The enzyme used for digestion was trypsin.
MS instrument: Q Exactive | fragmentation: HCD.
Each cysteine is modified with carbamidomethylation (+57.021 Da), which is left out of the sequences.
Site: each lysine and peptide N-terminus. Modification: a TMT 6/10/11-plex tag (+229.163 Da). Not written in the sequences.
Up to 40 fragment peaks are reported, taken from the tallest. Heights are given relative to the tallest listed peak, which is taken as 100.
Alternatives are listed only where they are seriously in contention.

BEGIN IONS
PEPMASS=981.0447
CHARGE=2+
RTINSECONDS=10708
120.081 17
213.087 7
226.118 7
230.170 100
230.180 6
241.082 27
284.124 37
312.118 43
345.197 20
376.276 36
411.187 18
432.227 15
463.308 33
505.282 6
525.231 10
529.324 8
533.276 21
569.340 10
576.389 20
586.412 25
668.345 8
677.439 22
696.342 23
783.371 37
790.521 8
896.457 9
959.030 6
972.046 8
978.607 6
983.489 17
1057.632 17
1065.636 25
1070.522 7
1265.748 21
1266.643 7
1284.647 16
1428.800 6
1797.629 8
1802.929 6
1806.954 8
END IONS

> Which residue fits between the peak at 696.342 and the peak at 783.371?
The residue mass of serine (S) is 87.032, which matches the gap of 87.029.

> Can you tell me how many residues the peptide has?
14 amino acid residues.

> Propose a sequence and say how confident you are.
DSTYSLSSTLTLSK
Match probability: 0.99

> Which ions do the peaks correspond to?
tag ion = 230.170, b5 = 783.371, y1 = 376.276, y2 = 463.308, y8 = 1065.636, b4 = 696.342, y4 = 677.439, b3 = 533.276, y10 = 1265.748, b1 = 345.197, y3 = 576.389, b7 = 983.489, b10 = 1284.647, b2 = 432.227, b6 = 896.457, a4 = 668.345, y5 = 790.521, parent-H2O^2 = 972.046, b10-H2O = 1266.643, b8 = 1070.522, y7 = 978.607, y11 = 1428.800, a3 = 505.282